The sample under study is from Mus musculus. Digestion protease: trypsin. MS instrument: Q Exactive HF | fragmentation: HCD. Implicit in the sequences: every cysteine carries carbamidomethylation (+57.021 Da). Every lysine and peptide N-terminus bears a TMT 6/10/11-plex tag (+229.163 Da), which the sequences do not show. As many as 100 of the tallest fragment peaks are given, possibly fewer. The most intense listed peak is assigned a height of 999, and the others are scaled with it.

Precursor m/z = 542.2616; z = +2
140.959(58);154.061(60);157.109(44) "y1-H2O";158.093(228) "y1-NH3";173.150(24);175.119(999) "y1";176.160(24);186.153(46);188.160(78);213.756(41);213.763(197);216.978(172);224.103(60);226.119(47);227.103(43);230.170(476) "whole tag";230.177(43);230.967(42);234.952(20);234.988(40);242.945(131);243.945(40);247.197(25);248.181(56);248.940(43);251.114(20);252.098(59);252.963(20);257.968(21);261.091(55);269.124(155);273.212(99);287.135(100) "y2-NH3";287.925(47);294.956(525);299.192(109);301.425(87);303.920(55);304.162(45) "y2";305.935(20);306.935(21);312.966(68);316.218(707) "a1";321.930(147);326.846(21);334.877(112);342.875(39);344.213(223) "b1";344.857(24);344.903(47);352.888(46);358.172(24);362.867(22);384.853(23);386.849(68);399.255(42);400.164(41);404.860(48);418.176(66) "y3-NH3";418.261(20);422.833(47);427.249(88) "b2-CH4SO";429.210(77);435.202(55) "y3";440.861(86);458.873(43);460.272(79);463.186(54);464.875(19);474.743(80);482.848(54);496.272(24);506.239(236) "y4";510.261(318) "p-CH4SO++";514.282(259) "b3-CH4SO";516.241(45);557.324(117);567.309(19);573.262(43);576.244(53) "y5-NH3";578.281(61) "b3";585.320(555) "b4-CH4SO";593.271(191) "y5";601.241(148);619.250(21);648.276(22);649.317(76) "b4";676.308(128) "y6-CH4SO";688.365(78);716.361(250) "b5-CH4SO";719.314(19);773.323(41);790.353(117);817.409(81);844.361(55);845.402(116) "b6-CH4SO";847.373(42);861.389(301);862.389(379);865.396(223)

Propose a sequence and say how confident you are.
NM(ox)SAMER
Assignment confidence: confident

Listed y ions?
y1, y2, y3, y4 and y5.

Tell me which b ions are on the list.
b1, b3 and b4.

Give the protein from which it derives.
Actin-related protein 2/3 complex subunit 1A (Arpc1a, Q9R0Q6), residues 296 to 302.